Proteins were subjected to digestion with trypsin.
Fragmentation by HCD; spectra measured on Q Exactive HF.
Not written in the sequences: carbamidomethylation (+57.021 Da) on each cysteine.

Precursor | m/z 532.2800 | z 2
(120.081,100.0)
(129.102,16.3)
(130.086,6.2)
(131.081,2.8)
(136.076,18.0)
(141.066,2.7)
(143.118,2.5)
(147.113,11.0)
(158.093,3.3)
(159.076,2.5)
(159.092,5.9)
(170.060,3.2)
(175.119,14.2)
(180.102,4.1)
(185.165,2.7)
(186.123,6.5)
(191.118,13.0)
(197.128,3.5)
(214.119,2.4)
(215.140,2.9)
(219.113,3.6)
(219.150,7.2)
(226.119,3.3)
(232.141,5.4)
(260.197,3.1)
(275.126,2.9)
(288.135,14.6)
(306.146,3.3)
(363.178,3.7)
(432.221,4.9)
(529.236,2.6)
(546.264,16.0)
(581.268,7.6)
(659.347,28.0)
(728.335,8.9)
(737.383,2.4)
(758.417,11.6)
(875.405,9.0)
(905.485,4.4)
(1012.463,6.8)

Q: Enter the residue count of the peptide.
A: The peptide is 10 residues long.

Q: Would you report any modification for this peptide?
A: No modification to report.

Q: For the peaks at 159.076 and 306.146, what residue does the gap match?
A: Gap: 147.070 | Match: phenylalanine (F) | Residue mass: 147.068

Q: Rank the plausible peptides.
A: {"GTFVINGAER": 0.99}

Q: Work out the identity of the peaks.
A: {"y1": 175.119, "y4": 432.221, "y5": 546.264, "y6": 659.347, "y7": 758.417, "y8": 905.485, "b2": 159.076, "b3": 306.146, "y1-NH3": 158.093, "y5-NH3": 529.236, "b2-H2O": 141.066, "b3-H2O": 288.135, "a2": 131.081, "immonium F": 120.081}

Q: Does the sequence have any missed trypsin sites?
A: No site was missed.